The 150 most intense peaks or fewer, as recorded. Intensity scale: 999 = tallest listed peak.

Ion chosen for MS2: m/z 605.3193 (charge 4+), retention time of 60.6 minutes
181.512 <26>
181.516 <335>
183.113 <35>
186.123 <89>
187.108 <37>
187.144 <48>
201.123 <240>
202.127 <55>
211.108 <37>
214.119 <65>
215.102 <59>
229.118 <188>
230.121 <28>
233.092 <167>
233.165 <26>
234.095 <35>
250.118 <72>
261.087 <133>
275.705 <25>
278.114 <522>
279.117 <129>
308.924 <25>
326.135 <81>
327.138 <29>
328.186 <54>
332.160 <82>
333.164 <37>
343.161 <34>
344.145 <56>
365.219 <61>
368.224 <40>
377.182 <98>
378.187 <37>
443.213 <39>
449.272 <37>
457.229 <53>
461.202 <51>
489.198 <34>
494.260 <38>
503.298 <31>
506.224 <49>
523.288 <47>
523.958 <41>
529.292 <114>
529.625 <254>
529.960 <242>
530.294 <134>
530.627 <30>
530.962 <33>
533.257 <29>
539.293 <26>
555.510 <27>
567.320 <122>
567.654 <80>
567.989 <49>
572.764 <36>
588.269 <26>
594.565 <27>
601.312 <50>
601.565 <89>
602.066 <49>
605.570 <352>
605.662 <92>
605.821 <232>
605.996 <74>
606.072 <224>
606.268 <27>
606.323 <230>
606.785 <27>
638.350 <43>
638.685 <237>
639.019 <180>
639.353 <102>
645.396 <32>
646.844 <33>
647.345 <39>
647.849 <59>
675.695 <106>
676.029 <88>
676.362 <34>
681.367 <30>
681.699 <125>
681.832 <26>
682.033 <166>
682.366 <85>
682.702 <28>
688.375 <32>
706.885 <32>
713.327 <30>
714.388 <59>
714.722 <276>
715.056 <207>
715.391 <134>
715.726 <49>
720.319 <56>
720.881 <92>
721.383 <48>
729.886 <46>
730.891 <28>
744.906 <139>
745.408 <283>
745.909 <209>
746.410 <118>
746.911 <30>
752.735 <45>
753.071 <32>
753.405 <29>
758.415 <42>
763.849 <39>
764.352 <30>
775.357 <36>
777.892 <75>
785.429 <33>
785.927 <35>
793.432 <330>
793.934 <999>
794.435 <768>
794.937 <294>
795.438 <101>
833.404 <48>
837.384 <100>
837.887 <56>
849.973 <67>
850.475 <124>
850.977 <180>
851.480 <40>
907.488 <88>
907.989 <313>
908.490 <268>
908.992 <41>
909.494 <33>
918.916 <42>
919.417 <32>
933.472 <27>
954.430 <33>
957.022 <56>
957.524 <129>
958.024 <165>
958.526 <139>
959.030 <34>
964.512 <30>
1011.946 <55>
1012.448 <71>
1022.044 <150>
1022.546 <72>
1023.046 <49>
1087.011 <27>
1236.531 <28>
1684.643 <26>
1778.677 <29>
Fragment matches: 183.113: y3(2+) | 250.118: a2 | 261.087: b2-NH3 | 278.114: b2 | 279.117: b2 iso1 | 326.135: internal EVD-H2O | 327.138: internal EVD-H2O iso1 | 328.186: internal VEV | 343.161: internal NVE | 344.145: internal EVD | 365.219: y3 | 368.224: y6(2+) | 377.182: b3 | 378.187: b3 iso1 | 443.213: internal VEVD | 457.229: internal EVDL | 489.198: b4-NH3 | 494.260: y4 | 506.224: b4 | 529.292: y13(3+) | 588.269: b5-NH3 | 638.350: y16(3+) | 681.367: y17(3+) | 714.388: y18(3+) | 720.319: b6 | 744.906: y12(2+) | 777.892: b13(2+) | 793.432: y13(2+) | 833.404: b7 | 849.973: y14(2+) | 850.475: y14(2+) iso1 | 850.977: y14(2+) iso2 | 851.480: y14(2+) iso3 | 907.488: y15(2+) | 957.022: y16(2+)
Best candidate: YNVEVDLPPERLEELKEAFK (very high)
Molecular formula: C110H172N26O35 | Theoretical neutral mass: 2417.2478 Da | Mass error: +0.1 ppm | Intensity explained: 21% | Bonds covered: 11 of 19 | Source protein: EF-hand domain-containing protein (CHLRE_03g178350v5, A0A2K3DXK0) | Position in protein: 6-25 | Species: Chlamydomonas reinhardtii

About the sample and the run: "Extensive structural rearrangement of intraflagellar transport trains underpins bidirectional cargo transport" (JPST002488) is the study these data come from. In terms of species, the sample is from Chlamydomonas reinhardtii. Deciliated cilia cross-linked in situ with 1 mM DSSO, acetone precipitated, reduced, alkylated, digested with trypsin/LysC, C18 desalted, fractionated by Superdex 30 size exclusion chromatography; Orbitrap Eclipse LC-MS with FAIMS at several compensation voltages. Conditions of this sample: strain: CC-4422 (dhc1b-3, mt+); genotype: dhc1b-3 temperature-sensitive dynein-2 heavy chain mutant; material: cilia; treatment: 34 °C for 10 hours, in situ DSSO cross-linking; medium: Tris-acetate-phosphate (TAP); extract: DSSO cross-linked peptides, size exclusion chromatography fraction; fraction: SEC C4. The sample was digested using trypsin. Mass spectrometer used: Orbitrap Eclipse.